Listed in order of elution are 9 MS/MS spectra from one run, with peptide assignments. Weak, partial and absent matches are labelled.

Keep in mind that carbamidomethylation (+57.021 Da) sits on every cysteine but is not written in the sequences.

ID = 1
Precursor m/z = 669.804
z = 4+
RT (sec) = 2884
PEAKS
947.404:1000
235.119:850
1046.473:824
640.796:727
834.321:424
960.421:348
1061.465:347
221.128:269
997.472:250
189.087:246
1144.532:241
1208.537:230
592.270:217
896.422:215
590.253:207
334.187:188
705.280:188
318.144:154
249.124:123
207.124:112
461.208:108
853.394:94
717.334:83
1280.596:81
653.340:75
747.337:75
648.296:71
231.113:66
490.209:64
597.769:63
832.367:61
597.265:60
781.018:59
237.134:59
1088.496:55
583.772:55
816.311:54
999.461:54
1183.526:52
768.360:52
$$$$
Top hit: STFTGADNIAM[Oxidation]RDPHVIEDENGDR
Posterior probability: 90%
Elemental formula: C109H170N34O43S
Fragment matches: 189.087: b2, 207.124: internal PH-CO, 221.128: internal TF-CO, 231.113: internal TF-H2O, 235.119: internal PH, 237.134: internal HV, 249.124: internal TF, 318.144: b3-H2O, 334.187: internal PHV, 461.208: y4, 490.209: internal AM[Oxidation]RD, 590.253: y5, 592.270: y10++, 640.796: y11++, 705.280: y6, 747.337: b14++, 781.018: y21+++, 816.311: y7-H2O, 834.321: y7, 947.404: y8, 1046.473: y9, 1183.526: y10, 1280.596: y11

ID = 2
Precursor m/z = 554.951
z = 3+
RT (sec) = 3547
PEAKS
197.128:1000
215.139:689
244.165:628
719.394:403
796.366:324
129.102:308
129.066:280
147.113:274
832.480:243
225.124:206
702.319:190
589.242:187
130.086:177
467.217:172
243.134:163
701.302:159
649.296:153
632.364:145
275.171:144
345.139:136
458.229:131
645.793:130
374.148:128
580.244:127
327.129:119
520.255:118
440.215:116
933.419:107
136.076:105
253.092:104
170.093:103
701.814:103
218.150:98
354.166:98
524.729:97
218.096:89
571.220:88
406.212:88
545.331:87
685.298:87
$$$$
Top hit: NMQTNIEISSSTIPK
Posterior probability: 99%
Elemental formula: C69H119N19O26S
Fragment matches: 129.102: y1-H2O, 130.086: y1-NH3, 147.113: y1, 218.096: a2, 244.165: y2, 374.148: b3, 545.331: y5, 571.220: b5-H2O, 589.242: b5, 632.364: y6, 685.298: b6-NH3, 702.319: b6, 719.394: y7, 832.480: y8
Likely interfering peptide: EIELEDHFENMGAK (3+, m/z 554.59): 218.150: y2, 243.134: b2, 275.171: y3, 406.212: y4, 520.255: y5, 649.296: y6, 796.366: y7, 933.419: y8

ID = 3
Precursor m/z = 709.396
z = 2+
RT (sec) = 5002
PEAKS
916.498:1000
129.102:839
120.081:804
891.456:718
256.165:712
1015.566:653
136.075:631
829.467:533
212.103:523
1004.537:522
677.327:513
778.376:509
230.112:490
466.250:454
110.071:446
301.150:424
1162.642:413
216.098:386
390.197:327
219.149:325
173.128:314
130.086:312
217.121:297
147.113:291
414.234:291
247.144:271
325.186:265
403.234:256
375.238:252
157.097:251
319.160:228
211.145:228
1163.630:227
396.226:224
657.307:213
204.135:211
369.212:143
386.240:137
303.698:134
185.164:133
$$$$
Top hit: ASAALILTGMVADGK
Posterior probability: 90%
Elemental formula: C61H108N16O20S
Fragment matches: 129.102: y1-H2O, 130.086: y1-NH3, 147.113: y1, 204.135: y2, 212.103: b3-H2O, 230.112: b3, 256.165: internal AAL, 301.150: b4, 319.160: y3, 386.240: a5, 390.197: y4, 396.226: b5-H2O, 414.234: b5, 677.327: y7, 778.376: y8, 891.456: y9, 1004.537: y10

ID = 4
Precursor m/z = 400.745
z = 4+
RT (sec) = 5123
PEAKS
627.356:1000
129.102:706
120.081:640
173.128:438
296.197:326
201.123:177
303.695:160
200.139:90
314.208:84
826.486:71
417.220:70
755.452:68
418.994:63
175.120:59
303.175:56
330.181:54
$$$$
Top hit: LSLLFSLAKPLNQR
Posterior probability: 99%
Elemental formula: C74H126N20O19
Fragment matches: 120.081: imm. F, 173.128: a2, 175.120: y1, 200.139: internal AK, 201.123: b2, 296.197: b3-H2O, 303.175: y2, 314.208: b3, 417.220: y3, 627.356: y5, 755.452: y6, 826.486: y7

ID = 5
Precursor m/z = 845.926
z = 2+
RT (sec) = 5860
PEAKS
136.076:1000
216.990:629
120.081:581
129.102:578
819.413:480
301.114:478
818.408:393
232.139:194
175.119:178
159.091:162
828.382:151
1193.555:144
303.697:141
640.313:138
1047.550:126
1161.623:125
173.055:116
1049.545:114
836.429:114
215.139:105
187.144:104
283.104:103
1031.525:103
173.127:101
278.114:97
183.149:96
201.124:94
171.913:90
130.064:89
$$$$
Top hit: ENGIDLSTDKMALQR
Posterior probability: 60%
Fragment matches: 175.119: y1, 283.104: b3-H2O, 301.114: b3, 1031.525: y9-H2O, 1049.545: y9

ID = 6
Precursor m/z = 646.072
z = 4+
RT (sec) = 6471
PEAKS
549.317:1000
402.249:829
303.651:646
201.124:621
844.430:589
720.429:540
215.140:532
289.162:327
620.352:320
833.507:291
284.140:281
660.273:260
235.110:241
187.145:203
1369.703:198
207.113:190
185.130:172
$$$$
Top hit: ITPWNFDEIVDKESSAEAFINR
Posterior probability: 60%
Fragment matches: 187.145: a2, 215.140: b2, 284.140: internal PW, 289.162: y2, 402.249: y3, 549.317: y4, 620.352: y5

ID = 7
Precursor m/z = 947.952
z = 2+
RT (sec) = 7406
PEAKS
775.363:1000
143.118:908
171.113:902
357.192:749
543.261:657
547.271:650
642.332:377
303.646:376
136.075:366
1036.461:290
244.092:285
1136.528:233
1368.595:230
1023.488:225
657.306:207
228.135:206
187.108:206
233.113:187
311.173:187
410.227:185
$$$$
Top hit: GLADGLNAFFNPMKADVD
Posterior probability: 90%
Elemental formula: C84H127N21O27S
Fragment matches: 143.118: a2, 171.113: b2, 228.135: internal LN, 233.113: y2, 244.092: internal ADG, 357.192: internal PMK, 543.261: internal PMKAD, 547.271: y5, 775.363: y7, 1036.461: y9

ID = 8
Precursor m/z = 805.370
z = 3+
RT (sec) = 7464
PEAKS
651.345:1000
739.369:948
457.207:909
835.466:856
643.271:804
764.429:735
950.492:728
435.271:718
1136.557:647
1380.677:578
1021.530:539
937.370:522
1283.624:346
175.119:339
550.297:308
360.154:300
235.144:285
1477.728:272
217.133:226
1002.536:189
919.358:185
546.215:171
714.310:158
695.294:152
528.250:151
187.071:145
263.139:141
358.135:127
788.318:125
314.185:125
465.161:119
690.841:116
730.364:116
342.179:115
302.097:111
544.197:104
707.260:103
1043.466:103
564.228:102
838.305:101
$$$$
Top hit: VYGEDGGQMPPFDADALTDFIR
Posterior probability: 99%
Elemental formula: C107H156N26O36S
Fragment matches: 175.119: y1, 187.071: internal GE, 235.144: a2, 263.139: b2, 302.097: internal GED, 342.179: internal PPF, 358.135: internal DGGQ, 360.154: internal PFD, 435.271: y3, 457.207: internal PPFD, 465.161: internal YGED, 546.215: b5-H2O, 550.297: y4, 564.228: b5, 643.271: internal PPFDAD, 651.345: y5, 690.841: y12++, 730.364: y13-H2O++, 739.369: y13++, 764.429: y6, 788.318: b8-H2O, 835.466: y7, 919.358: b9-H2O, 937.370: b9, 950.492: y8, 1021.530: y9, 1136.557: y10, 1283.624: y11, 1380.677: y12, 1477.728: y13

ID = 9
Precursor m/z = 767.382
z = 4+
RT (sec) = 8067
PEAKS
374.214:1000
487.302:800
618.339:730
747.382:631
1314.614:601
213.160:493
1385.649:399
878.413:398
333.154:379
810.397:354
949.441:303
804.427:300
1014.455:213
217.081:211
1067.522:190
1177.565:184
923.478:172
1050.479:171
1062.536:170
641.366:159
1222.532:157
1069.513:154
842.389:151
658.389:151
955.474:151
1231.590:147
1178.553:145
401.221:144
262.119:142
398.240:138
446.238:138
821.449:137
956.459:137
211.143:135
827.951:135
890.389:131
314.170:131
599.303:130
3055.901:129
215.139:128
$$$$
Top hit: VLFNALYFADGNENLAHDLAMEMIAQR
Posterior probability: 90%
Elemental formula: C136H208N36O41S2
Fragment matches: 213.160: b2, 262.119: internal FN, 333.154: internal FNA, 374.214: y3, 446.238: internal LFNA, 487.302: y4, 618.339: y5, 641.366: b6-NH3, 658.389: b6, 747.382: y6, 804.427: b7-NH3, 821.449: b7, 878.413: y7, 949.441: y8, 1014.455: y18++, 1062.536: y9, 1177.565: y10, 1314.614: y11, 1385.649: y12

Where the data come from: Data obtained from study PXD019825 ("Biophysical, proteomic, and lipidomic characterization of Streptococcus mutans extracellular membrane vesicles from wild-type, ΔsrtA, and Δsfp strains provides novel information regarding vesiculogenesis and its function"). Source organism: Streptococcus mutans serotype C. Bligh and Dyer protein extraction, trypsin/Lys-C digestion, nanoLC on C18 with a 260 min gradient, Q Exactive HF Orbitrap, label-free, data-dependent acquisition. Sample details: material: cytoplasmic membrane; medium: Terleckyj defined medium; genotype: srtA deletion. The proteins had been digested by trypsin. The instrument was Q Exactive HF.